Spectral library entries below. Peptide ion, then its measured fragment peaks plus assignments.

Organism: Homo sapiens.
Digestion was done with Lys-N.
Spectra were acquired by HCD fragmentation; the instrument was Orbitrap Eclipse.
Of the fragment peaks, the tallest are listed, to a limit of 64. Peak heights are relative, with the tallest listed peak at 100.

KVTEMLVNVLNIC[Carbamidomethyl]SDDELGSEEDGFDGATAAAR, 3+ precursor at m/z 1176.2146
129.102 / 19
138.055 / 13
166.133 / 8
175.119 / 13 <y1>
204.087 / 13
214.119 / 9 <int VN>
228.134 / 11 <int LN>
229.029 / 58
246.156 / 11 <y2>
316.149 / 24
317.193 / 24 <y3>
327.203 / 9 <int LVN>
388.229 / 23 <y4>
415.461 / 8
458.252 / 11
478.119 / 12
489.277 / 23 <y5>
507.781 / 12 <b9^2>
589.299 / 18 <b5>
607.168 / 15
617.337 / 64 <y7>
702.387 / 17 <b6>
720.247 / 10
732.366 / 36 <y8>
733.359 / 10
787.401 / 9
801.455 / 35 <b7>
802.445 / 12
879.436 / 12 <y9>
915.503 / 24 <b8>
936.456 / 56 <y10>
997.541 / 10 <b9-NH3>
1014.556 / 46 <b9>
1051.481 / 45 <y11>
1127.641 / 36 <b10>
1180.524 / 47 <y12>
1241.698 / 20 <b11>
1242.683 / 19
1304.673 / 11
1309.554 / 38 <y13>
1354.773 / 30 <b12>
1396.608 / 26 <y14>
1435.638 / 14
1453.618 / 100 <y15>
1455.656 / 15 <b26^2>
1566.685 / 26 <y16>
1567.721 / 19
Estimated probability: 99%

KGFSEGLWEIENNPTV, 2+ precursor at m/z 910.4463
120.081 / 15 <imm. F>
126.056 / 5
129.102 / 48
134.512 / 5
136.076 / 17
138.056 / 6
141.102 / 8
159.092 / 19 <imm. W>
171.113 / 23 <int GL>
176.301 / 5
181.098 / 9 <int PT-H2O>
183.149 / 8
199.107 / 52 <int PT>
201.124 / 6 <y2-H2O>
209.753 / 5
219.134 / 30 <y2>
227.104 / 12
229.010 / 10
229.041 / 19
229.095 / 7 <int NN>
298.175 / 16 <y3-H2O>
316.140 / 9
316.186 / 100 <y3>
430.227 / 13 <y4>
517.746 / 7 <b9^2>
549.266 / 11 <b5>
665.335 / 6
691.374 / 9 <a7>
719.375 / 38 <b7>
744.355 / 7 <b13-NH3^2>
752.861 / 11 <b13^2>
769.346 / 9
786.367 / 6
838.418 / 7
853.407 / 6
862.426 / 7
870.435 / 7
879.414 / 9
889.453 / 7
893.440 / 13
896.823 / 8
901.967 / 9
902.445 / 9
905.433 / 29
1006.510 / 8
1016.490 / 8 <b9-H2O>
1034.490 / 57 <b9>
1119.572 / 10
1147.563 / 47 <b10>
1148.585 / 20
1276.637 / 29 <b11>
1283.647 / 9
1390.677 / 24 <b12>
1391.662 / 12
1487.669 / 29 <b13-NH3>
1504.712 / 42 <b13>
Estimated probability: 99%

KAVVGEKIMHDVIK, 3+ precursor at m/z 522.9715
120.081 / 12
129.102 / 100 <y1-H2O>
129.113 / 8
130.050 / 13
130.086 / 10 <y1-NH3>
147.076 / 9
147.112 / 19 <y1>
157.134 / 6
159.076 / 9
177.087 / 19
199.108 / 7
227.102 / 14
229.040 / 9
260.195 / 6 <y2>
261.972 / 42
388.683 / 5
398.209 / 5
414.239 / 7
422.249 / 5
423.246 / 5
474.710 / 6
487.037 / 10
501.730 / 8
507.272 / 9
514.790 / 8
517.300 / 5 <prec-NH3^3>
517.635 / 11
519.046 / 17
519.300 / 11
535.332 / 6
557.324 / 9
572.300 / 8
575.863 / 7
578.307 / 6
585.319 / 8 <y10^2>
592.807 / 5
595.318 / 6
602.069 / 5
604.824 / 8 <b11^2>
606.346 / 7
611.348 / 6 <y5>
622.082 / 6
634.858 / 11 <y11^2>
635.350 / 18
641.366 / 5
643.361 / 5
649.027 / 7
654.353 / 7 <b12^2>
655.360 / 13
664.853 / 7
676.412 / 13
684.387 / 7 <y12^2>
685.386 / 7
685.893 / 14
690.391 / 7
699.385 / 40
719.906 / 7 <y13^2>
721.395 / 8
724.371 / 7
740.863 / 10
742.387 / 12 <y6>
829.868 / 12
843.868 / 12
844.368 / 17
Estimated probability: 99%

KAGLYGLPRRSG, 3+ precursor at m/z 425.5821
120.081 / 3 <b3-H2O^2>
129.067 / 1 <int AG>
129.102 / 24
129.113 / 2 <imm. R>
130.087 / 2
136.075 / 5 <imm. Y>
143.118 / 2
150.152 / 1
155.119 / 2
183.112 / 2 <b2-NH3>
186.123 / 1
229.017 / 2
229.045 / 2
242.150 / 2 <int AGL>
249.163 / 1
266.062 / 1
371.717 / 2 <y7^2>
400.895 / 1
416.736 / 1
417.242 / 4
419.758 / 1
419.906 / 11 <prec-NH3^3>
445.241 / 1
453.250 / 5 <y8^2>
461.394 / 1
490.271 / 2
509.793 / 4 <y9^2>
530.301 / 2
530.970 / 1
538.302 / 45 <y10^2>
541.807 / 2
545.310 / 3
555.297 / 10 <y5-NH3>
564.820 / 1 <y11-H2O^2>
565.312 / 2 <y11-NH3^2>
572.326 / 1 <y5>
573.315 / 2
573.821 / 100 <y11^2>
574.206 / 2
578.812 / 7
604.349 / 2
622.339 / 1
668.394 / 2
721.392 / 3
722.406 / 4
725.401 / 8 <y7-NH3>
888.471 / 5 <y8-NH3>
1177.546 / 1
Estimated probability: 99%

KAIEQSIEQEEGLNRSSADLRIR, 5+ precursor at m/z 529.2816
120.081 / 5
129.066 / 5
129.102 / 13
136.075 / 5
147.076 / 4
173.128 / 6
175.118 / 4 <y1>
229.017 / 6
240.097 / 9 <int EQ-H2O>
241.081 / 4
258.109 / 5 <int EQ>
279.157 / 4
279.197 / 100 <y4^2>
313.222 / 6 <b3>
320.175 / 7 <b6-H2O^2>
329.180 / 3 <b6^2>
362.722 / 4
442.265 / 8 <b4>
453.257 / 14 <y12^3>
459.284 / 4
490.267 / 4
496.272 / 15 <y13^3>
498.278 / 5
533.289 / 3
539.286 / 23 <y14^3>
553.305 / 3
570.309 / 15
570.626 / 5
571.325 / 3
575.643 / 3
575.973 / 6
576.299 / 36
581.973 / 29 <y15^3>
582.308 / 36 <y15^3 M+1>
586.327 / 3
612.984 / 4
613.310 / 20
618.984 / 43
621.328 / 6
622.315 / 3
624.986 / 61 <y16^3>
639.345 / 19 <b6-H2O>
640.340 / 9
657.355 / 34 <b6>
662.687 / 9 <y17^3>
670.873 / 6 <y12-NH3^2>
671.371 / 8 <y12-NH3^2 M+1>
679.387 / 7 <y12^2>
726.395 / 4
729.404 / 4
735.398 / 8 <y13-NH3^2>
743.911 / 5 <y13^2>
770.442 / 12 <b7>
771.429 / 4
791.407 / 3
799.918 / 6 <y14-NH3^2>
801.384 / 6
808.426 / 8 <y14^2>
863.936 / 4 <y15-NH3^2>
930.426 / 6
1059.473 / 5
1170.505 / 4
1187.534 / 4
1316.580 / 7
Estimated probability: 99%